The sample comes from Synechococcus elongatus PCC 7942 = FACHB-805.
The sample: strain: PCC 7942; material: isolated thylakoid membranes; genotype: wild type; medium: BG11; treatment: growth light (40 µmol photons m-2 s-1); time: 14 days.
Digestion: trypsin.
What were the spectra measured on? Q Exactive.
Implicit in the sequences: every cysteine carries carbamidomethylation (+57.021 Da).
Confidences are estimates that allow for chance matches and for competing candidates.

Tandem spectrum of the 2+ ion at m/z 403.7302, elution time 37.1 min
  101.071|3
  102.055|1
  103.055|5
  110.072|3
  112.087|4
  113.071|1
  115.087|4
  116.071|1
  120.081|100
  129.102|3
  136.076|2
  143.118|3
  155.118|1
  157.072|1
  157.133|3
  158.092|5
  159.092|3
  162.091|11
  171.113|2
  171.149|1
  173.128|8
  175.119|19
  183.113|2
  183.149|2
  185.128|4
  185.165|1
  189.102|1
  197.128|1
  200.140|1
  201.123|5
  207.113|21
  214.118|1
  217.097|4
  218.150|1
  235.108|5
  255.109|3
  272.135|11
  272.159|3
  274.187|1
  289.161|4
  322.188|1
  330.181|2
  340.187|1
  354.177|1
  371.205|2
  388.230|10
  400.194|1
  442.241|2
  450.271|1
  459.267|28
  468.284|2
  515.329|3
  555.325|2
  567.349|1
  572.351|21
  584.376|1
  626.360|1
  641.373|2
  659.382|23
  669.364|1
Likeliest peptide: FSLAVNR
Reliability: 99%
Molecular formula: C36H59N11O10
Monoisotopic mass: 805.4446 Da
Precursor mass error: +1.5 ppm
Bond coverage: 6 of 6
Order not fixed by the main ion series: none
Assignments:
  101.071|3 (n/a)
  102.055|1 (n/a)
  103.055|5 (n/a)
  110.072|3 (n/a)
  112.087|4 (imm R-NH3)
  113.071|1 (n/a)
  115.087|4 (n/a)
  116.071|1 (n/a)
  120.081|100 (imm F)
  129.102|3 (n/a)
  136.076|2 (n/a)
  143.118|3 (int(AV-CO))
  155.118|1 (n/a)
  157.072|1 (n/a)
  157.133|3 (int(LA-CO))
  158.092|5 (y1-NH3)
  159.092|3 (n/a)
  162.091|11 (n/a)
  171.113|2 (int(AV))
  171.149|1 (n/a)
  173.128|8 (int(SL-CO))
  175.119|19 (y1)
  183.113|2 (int(SL-H2O))
  183.149|2 (n/a)
  185.128|4 (int(LA))
  185.165|1 (n/a)
  189.102|1 (n/a)
  197.128|1 (n/a)
  200.140|1 (n/a)
  201.123|5 (int(SL))
  207.113|21 (a2)
  214.118|1 (int(VN))
  217.097|4 (b2-H2O)
  218.150|1 (n/a)
  235.108|5 (b2)
  255.109|3 (n/a)
  272.135|11 (y2-NH3)
  272.159|3 (int(SLA))
  274.187|1 (n/a)
  289.161|4 (y2)
  322.188|1 (n/a)
  330.181|2 (b3-H2O)
  340.187|1 (n/a)
  354.177|1 (n/a)
  371.205|2 (y3-NH3)
  388.230|10 (y3)
  400.194|1 (n/a)
  442.241|2 (y4-NH3)
  450.271|1 (n/a)
  459.267|28 (y4)
  468.284|2 (n/a)
  515.329|3 (n/a)
  555.325|2 (y5-NH3)
  567.349|1 (n/a)
  572.351|21 (y5)
  584.376|1 (n/a)
  626.360|1 (n/a)
  641.373|2 (y6-H2O)
  659.382|23 (y6)
  669.364|1 (n/a)